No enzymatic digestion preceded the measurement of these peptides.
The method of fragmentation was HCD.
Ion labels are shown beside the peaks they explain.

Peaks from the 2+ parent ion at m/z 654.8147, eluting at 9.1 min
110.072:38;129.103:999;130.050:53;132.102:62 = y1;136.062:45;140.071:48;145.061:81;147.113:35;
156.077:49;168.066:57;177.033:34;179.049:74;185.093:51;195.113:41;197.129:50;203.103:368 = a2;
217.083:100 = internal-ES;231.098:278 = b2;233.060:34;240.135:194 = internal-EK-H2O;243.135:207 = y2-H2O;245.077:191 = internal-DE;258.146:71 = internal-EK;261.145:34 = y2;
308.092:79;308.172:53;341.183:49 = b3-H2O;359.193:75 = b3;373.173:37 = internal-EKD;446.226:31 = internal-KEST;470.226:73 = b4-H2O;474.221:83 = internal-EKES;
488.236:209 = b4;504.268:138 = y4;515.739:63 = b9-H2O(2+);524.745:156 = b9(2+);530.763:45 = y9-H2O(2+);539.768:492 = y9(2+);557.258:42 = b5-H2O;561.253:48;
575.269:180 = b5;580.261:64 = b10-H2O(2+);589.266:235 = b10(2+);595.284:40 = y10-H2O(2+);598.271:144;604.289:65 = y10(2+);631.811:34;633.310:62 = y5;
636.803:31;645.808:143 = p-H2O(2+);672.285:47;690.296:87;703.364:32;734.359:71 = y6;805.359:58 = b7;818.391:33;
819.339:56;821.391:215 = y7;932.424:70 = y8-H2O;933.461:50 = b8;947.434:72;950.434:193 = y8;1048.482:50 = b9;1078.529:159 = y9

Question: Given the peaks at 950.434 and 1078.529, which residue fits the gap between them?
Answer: Gap: 128.095 | Match: lysine (K) | Residue mass: 128.095

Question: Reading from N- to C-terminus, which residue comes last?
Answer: Leucine or isoleucine [L/I].

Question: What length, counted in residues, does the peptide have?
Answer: Its length is 11 residues.

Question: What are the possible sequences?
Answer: TEKESTEKDEL (very strong)